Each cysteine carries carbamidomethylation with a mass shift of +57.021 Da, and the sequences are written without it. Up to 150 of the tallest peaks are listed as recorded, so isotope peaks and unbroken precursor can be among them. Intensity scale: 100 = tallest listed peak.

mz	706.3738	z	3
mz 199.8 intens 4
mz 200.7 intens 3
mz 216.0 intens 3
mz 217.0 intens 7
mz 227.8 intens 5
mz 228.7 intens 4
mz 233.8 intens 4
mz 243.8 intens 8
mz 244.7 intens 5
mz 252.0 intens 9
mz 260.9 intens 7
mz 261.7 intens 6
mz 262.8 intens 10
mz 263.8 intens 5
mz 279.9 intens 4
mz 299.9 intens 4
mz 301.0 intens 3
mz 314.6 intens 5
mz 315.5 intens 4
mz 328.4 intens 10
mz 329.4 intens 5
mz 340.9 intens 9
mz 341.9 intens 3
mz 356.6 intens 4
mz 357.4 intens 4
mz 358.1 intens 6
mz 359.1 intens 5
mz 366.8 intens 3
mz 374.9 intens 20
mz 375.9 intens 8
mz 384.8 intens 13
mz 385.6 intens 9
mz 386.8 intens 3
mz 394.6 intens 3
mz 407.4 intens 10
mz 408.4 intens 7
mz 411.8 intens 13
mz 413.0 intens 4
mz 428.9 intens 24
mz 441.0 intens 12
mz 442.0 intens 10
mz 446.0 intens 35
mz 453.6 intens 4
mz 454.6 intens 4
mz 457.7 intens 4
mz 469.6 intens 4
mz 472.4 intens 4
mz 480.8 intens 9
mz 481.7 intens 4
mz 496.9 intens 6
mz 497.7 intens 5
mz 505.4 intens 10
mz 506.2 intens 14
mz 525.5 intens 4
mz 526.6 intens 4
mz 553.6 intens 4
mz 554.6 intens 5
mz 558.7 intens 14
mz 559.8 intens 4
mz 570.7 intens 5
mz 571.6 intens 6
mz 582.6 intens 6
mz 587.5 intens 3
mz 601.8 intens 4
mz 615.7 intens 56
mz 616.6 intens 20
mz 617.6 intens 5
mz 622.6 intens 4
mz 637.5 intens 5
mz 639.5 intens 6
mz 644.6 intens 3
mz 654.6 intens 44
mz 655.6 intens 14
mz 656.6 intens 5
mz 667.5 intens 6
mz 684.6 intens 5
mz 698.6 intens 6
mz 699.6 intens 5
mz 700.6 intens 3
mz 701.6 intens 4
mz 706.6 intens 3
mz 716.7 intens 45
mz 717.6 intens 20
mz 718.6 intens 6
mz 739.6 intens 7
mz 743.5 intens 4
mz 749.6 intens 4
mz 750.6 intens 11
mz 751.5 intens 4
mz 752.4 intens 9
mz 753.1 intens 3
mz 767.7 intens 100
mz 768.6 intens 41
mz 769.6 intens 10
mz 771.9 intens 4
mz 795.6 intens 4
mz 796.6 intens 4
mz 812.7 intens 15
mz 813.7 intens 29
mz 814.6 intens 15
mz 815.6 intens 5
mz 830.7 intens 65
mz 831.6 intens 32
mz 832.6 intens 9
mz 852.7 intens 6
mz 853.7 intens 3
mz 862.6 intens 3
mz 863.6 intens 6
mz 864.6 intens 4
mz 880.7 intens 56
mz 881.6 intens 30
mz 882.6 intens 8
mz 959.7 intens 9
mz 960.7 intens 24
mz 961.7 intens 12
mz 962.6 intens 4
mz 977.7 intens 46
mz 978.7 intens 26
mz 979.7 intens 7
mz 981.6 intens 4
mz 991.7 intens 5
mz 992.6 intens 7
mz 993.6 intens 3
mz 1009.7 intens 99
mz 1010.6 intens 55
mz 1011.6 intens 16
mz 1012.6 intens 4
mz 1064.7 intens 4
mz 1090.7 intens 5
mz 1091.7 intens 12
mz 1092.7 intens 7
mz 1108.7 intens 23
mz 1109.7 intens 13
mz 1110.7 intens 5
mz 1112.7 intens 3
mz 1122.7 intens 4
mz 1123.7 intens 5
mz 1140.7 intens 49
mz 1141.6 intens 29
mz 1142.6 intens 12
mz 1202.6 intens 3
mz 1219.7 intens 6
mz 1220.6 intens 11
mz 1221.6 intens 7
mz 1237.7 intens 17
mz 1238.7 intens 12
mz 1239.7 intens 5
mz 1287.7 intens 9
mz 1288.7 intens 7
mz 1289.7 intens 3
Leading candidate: KGQNPELIEMFNTGLANLK [0.99]
PTMs: none; Formula: C93H153N25O29S; Precursor mass error: +0.4 ppm; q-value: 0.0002; Measured neutral mass: 2116.100 Da; Residues the ladder does not order: K1-P5, L15-K19
What each peak is:
  558.7 y5
  615.7 y6
  716.7 y7
  830.7 y8
  977.7 y9
  1108.7 y10
  1237.7 y11
  525.5 b5
  654.6 b6
  767.7 b7
  880.7 b8
  441.0 b8++
  1009.7 b9
  505.4 b9++
  1140.7 b10
  1287.7 b11
  752.4 b13++
  812.7 y8-H2O
  813.7 y8-NH3
  750.6 b7-NH3
  559.8 y5 13C
  616.6 y6 13C
  655.6 b6 13C
  717.6 y7 13C
  751.5 b7-NH3 13C
  768.6 b7 13C
  814.6 y8-NH3 13C
  831.6 y8 13C
  881.6 b8 13C
  978.7 y9 13C
  1010.6 b9 13C
  1109.7 y10 13C
  1141.6 b10 13C
  1238.7 y11 13C
  1288.7 b11 13C

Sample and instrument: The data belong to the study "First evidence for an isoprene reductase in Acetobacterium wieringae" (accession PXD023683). The protease used was trypsin. Tandem mass spectra were obtained on Orbitrap Fusion Lumos by means of HCD fragmentation. Expect fragment mass errors of up to 0.5 m/z.